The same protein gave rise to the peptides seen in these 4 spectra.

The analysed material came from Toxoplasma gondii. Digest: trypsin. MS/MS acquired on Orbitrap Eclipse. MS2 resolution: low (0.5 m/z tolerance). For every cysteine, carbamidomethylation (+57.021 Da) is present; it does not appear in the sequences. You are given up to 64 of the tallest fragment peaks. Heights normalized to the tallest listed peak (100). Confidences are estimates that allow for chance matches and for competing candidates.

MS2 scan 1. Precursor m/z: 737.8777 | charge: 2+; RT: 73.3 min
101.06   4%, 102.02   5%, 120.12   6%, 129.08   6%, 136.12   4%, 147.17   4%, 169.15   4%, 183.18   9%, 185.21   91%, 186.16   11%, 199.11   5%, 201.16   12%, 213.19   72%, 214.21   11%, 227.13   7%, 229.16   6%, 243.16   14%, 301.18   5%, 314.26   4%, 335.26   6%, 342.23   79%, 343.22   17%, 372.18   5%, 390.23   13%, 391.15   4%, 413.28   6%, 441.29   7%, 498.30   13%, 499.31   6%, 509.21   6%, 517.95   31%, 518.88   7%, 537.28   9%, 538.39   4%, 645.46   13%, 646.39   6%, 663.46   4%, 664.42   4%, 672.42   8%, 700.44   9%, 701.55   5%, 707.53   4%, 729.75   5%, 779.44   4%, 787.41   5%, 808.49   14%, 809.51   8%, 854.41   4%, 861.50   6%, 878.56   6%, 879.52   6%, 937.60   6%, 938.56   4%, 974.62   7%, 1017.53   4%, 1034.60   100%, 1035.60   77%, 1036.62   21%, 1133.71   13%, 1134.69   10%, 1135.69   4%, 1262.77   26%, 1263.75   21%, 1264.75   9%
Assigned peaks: 120.12: F immonium | 136.12: Y immonium | 147.17: y1+ | 185.21: a2+ | 213.19: b2+ | 314.26: a3+ | 335.26: y3+ | 342.23: b3+ | 413.28: a4+ | 441.29: b4+ | 498.30: y4+ | 517.95: y8++ | 645.46: y5+ | 646.39: y5+ isotope | 808.49: y6+ | 809.51: y6+ isotope | 937.60: y7+ | 938.56: y7+ isotope | 1017.53: y8-NH3+ | 1034.60: y8+ | 1035.60: y8+ isotope | 1133.71: y9+ | 1134.69: y9+ isotope | 1262.77: y10+ | 1263.75: y10+ isotope
Sequence: VIEVPEYFYSTK [very strong]

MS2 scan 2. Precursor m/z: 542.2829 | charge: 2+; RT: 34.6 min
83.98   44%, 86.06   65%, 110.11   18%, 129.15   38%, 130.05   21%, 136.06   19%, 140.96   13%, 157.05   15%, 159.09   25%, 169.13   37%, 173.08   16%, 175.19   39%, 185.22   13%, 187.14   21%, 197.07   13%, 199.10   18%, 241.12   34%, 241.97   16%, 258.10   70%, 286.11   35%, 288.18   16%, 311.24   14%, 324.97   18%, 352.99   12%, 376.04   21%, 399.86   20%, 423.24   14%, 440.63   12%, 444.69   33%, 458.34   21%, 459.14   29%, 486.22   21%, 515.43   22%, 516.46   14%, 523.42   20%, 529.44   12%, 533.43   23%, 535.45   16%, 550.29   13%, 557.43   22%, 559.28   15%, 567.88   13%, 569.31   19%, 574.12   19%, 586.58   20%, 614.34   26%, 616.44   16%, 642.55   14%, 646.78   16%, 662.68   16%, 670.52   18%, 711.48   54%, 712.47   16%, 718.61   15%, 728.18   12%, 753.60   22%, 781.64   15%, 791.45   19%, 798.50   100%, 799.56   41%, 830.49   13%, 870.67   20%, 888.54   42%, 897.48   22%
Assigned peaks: 175.19: y1+ | 258.10: a2+ | 286.11: b2+ | 399.86: y8++ | 458.34: y4+ | 533.43: precursor-H2O++ | 557.43: y5+ | 614.34: y6+ | 711.48: y7+ | 712.47: y7+ isotope | 798.50: y8+ | 799.56: y8+ isotope | 897.48: y9+
Sequence: WVSPGVAPDR [very strong]

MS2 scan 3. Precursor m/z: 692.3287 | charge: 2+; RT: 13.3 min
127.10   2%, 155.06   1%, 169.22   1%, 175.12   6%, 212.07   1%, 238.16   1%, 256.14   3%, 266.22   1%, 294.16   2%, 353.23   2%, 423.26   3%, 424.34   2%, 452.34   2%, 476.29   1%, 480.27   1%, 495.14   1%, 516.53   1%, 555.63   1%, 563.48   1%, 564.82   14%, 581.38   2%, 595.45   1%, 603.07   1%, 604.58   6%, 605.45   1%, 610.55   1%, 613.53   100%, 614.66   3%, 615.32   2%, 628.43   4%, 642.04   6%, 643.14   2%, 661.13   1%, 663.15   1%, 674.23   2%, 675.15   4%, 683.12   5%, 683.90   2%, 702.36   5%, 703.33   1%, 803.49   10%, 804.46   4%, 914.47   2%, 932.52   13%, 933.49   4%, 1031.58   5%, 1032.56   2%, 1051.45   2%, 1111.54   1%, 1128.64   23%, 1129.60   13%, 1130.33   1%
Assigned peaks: 175.12: y1+ | 256.14: b3+ | 353.23: b4+ | 564.82: y10++ | 581.38: b6+ | 613.53: y11++ | 615.32: y5+ | 642.04: y12++ | 702.36: y6+ | 703.33: y6+ isotope | 803.49: y7+ | 804.46: y7+ isotope | 932.52: y8+ | 933.49: y8+ isotope | 1031.58: y9+ | 1032.56: y9+ isotope | 1128.64: y10+ | 1129.60: y10+ isotope
Sequence: TGPPVETSSTHDR [very strong]

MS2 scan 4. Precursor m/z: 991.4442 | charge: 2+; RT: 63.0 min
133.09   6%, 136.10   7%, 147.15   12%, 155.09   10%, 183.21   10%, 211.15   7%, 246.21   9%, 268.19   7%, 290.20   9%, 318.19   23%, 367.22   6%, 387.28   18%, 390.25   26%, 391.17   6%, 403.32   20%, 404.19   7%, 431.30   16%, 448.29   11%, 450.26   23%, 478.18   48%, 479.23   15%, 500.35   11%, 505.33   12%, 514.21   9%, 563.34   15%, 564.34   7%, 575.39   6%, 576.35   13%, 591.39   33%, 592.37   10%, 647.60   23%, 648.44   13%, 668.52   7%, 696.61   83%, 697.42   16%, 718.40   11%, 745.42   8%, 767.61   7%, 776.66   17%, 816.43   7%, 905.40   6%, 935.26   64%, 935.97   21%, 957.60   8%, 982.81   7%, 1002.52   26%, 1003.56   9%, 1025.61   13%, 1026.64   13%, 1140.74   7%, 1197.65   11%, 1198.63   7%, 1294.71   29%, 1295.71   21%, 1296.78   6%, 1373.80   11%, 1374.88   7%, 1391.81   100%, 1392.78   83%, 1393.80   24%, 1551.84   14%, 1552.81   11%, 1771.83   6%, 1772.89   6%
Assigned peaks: 136.10: Y immonium | 147.15: y1+ | 183.21: a2+ | 211.15: b2+ | 246.21: y2+ | 268.19: b3+ | 390.25: y4+ | 391.17: y4+ isotope | 403.32: a4+ | 431.30: b4+ | 505.33: y5+ | 563.34: a5+ | 576.35: y6+ | 591.39: b5+ | 592.37: b5+ isotope | 647.60: y7+ | 696.61: y14++ | 718.40: y8+ | 776.66: y15++ | 935.26: y18++ | 957.60: b9+ | 982.81: precursor-H2O++ | 1025.61: y10+ | 1140.74: y11+ | 1197.65: y12+ | 1198.63: y12+ isotope | 1294.71: y13+ | 1295.71: y13+ isotope | 1373.80: y14-H2O+ | 1374.88: y14-H2O+ isotope | 1391.81: y14+ | 1392.78: y14+ isotope | 1551.84: y15+ | 1552.81: y15+ isotope | 1771.83: y17+ | 1772.89: y17+ isotope
Sequence: IPGYCPPGDCFAAADGSVK [very strong]

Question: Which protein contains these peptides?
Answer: Alveolin domain containing intermediate filament IMC5 (ALV11, S8EX64).

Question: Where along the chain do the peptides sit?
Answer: TGPPVETSSTHDR (352-364), VIEVPEYFYSTK (429-440), WVSPGVAPDR (519-528), IPGYCPPGDCFAAADGSVK (529-547).

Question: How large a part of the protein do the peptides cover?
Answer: covered=54; length=584 residues; coverage=9%